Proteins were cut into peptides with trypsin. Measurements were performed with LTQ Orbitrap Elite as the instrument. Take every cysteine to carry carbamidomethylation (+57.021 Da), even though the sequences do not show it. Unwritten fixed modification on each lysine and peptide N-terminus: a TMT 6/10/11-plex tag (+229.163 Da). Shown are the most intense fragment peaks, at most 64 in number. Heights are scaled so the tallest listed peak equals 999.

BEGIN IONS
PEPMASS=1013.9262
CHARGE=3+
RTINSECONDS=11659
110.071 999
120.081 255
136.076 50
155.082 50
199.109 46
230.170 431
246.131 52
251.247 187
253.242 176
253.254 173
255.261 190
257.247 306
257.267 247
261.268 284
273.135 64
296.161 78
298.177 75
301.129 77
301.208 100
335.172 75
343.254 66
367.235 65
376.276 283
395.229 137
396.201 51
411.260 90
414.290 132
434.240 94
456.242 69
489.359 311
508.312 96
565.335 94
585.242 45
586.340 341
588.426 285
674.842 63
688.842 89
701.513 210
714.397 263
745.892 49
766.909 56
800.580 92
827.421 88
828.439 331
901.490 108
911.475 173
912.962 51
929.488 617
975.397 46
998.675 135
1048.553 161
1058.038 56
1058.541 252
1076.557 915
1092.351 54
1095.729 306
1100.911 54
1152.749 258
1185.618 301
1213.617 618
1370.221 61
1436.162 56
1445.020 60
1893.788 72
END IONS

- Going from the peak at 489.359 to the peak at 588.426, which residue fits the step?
  The gap equals 99.067 and corresponds to valine (V), which has a residue mass of 99.068.

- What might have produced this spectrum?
  AIGDQNTFHYILTAIGPPTVLVIK (0.99)

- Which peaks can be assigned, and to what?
    376.276 y1
  489.359 y2
  588.426 y3
  701.513 y4
  800.580 y5
  998.675 y7
  1095.729 y8
  1152.749 y9
  301.208 b1
  414.290 b2
  586.340 b4
  714.397 b5
  828.439 b6
  929.488 b7
  1076.557 b8
  1213.617 b9
  688.842 b10^2
  911.475 b7-H2O
  1058.541 b8-H2O
  901.490 a7
  1185.618 a9
  155.082 internal-GP
  199.109 internal-PT
  273.135 internal-HY-CO
  296.161 internal-PPT
  298.177 internal-PTV
  301.129 internal-HY
  395.229 internal-PPTV
  411.260 internal-PTVL
  508.312 internal-PPTVL
  110.071 imm. H
  120.081 imm. F
  136.076 imm. Y
  230.170 intact tag

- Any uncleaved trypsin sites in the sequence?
  Missed sites: 0.

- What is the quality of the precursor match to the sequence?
  Theoretical m/z = 1013.9264, thus error = -0.2 ppm.

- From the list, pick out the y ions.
  y1, y2, y3, y4, y5, y7, y8 and y9.

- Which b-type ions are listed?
  b1, b2, b4, b5, b6, b7, b8, b9 and b10.